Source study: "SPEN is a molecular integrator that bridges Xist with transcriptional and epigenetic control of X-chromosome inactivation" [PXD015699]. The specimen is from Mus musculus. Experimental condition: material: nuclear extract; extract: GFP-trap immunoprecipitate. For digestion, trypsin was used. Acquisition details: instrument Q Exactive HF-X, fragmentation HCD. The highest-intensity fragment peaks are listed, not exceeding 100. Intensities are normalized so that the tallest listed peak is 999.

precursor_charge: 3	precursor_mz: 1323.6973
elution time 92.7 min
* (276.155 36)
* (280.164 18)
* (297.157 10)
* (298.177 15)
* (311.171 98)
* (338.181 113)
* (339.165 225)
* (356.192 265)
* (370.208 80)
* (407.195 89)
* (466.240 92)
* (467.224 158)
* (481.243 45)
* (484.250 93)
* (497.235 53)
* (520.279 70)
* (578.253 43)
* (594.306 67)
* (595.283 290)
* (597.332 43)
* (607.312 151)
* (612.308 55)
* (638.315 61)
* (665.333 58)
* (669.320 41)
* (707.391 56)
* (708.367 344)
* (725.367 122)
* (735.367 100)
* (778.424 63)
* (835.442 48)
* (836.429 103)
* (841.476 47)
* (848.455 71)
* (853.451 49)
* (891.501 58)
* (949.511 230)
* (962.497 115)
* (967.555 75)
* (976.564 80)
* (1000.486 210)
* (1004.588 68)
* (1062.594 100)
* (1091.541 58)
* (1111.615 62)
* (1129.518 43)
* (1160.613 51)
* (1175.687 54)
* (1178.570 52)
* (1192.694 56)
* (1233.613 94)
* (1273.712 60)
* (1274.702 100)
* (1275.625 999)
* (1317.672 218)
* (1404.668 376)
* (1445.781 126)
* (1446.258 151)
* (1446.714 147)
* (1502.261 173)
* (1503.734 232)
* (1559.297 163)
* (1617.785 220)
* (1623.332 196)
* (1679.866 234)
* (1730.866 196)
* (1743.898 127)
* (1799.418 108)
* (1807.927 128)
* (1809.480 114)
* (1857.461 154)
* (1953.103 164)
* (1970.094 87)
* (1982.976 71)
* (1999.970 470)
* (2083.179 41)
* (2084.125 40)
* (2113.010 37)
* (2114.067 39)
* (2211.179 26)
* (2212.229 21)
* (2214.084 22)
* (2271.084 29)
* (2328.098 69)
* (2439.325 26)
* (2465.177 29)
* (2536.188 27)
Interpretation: QQVQQLQILLLQAHGGTLPGDINVEPSENLQSLMEK
Estimated confidence: 99%
Precursor error: +0.6 ppm; Share of listed intensity explained: 72%; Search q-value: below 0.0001; From protein: Chromosome-associated kinesin KIF4 (Kif4, P33174); Order taken from the database: Q1-V3, L6-Q7, L11-Q12, P19-G20, E35-K36
Labelled peaks: 276.155 = y2, 338.181 = b3-H2O, 339.165 = b3-NH3, 356.192 = b3, 370.208 = internal-QQL, 407.195 = y3, 466.240 = b4-H2O, 467.224 = b4-NH3, 484.250 = b4, 497.235 = internal-PGDIN, 520.279 = y4, 594.306 = b5-H2O, 595.283 = b5-NH3, 607.312 = y5, 612.308 = b5, 638.315 = y11^2, 669.320 = internal-PSENLQ, 707.391 = b6-H2O, 708.367 = b6-NH3, 735.367 = y6, 835.442 = b7-H2O, 836.429 = b7-NH3, 841.476 = b15-NH3^2, 848.455 = y7, 853.451 = b7, 949.511 = b8-NH3, 962.497 = y8, 976.564 = b18-H2O^2, 1000.486 = y18^2, 1062.594 = b20^2, 1091.541 = y9, 1111.615 = b21-NH3^2, 1175.687 = b10-NH3, 1178.570 = y10, 1192.694 = b10, 1274.702 = b24-NH3^2, 1275.625 = y11, 1317.672 = p-H2O^3, 1404.668 = y12, 1502.261 = y28^2, 1503.734 = y13, 1617.785 = y14, 1730.866 = y15, 1953.103 = b18-NH3, 1970.094 = b18, 1999.970 = y18, 2113.010 = y19, 2214.084 = y20, 2271.084 = y21, 2328.098 = y22, 2465.177 = y23, 2536.188 = y24